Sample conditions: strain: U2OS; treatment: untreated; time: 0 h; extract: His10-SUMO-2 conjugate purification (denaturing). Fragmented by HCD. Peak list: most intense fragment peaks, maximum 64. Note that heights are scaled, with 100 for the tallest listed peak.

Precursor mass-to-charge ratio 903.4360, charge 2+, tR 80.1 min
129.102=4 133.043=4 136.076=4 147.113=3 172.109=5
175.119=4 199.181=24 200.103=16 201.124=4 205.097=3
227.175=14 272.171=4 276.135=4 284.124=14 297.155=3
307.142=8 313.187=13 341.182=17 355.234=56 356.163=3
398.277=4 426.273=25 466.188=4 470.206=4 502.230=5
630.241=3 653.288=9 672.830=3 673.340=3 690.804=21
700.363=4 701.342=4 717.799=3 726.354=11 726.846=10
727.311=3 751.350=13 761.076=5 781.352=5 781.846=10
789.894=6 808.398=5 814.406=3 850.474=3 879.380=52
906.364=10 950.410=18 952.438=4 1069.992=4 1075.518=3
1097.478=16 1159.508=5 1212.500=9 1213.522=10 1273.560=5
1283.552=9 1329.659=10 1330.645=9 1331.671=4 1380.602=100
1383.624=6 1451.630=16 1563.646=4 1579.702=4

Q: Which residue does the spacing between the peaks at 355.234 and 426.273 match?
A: The observed gap, 71.039, agrees with the residue mass of alanine (A), 71.037.

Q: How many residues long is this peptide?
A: It has 16 residues.

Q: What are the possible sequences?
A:
  LIQAPADFAPEC(cam)FNGR - 0.99

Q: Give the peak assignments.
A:
imm(C(cam))	133.04
int(QA-CO)	172.11
y1	175.12
a2	199.18
int(QA)	200.10
b2	227.18
int(PAD)	284.12
int(QAP)	297.16
int(IQA)	313.19
b3	355.23
a4	398.28
b4	426.27
int(PADFA)	502.23
y5	653.29
y12^2	690.80
y13-NH3^2	717.80
y14-H2O^2	781.35
y14-NH3^2	781.85
y7	879.38
y8	950.41
y9	1097.48
y10	1212.50
y11	1283.55
y12	1380.60
y13	1451.63
y14	1579.70

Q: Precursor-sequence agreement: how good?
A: We calculate m/z 903.4356, so the error is +0.4 ppm.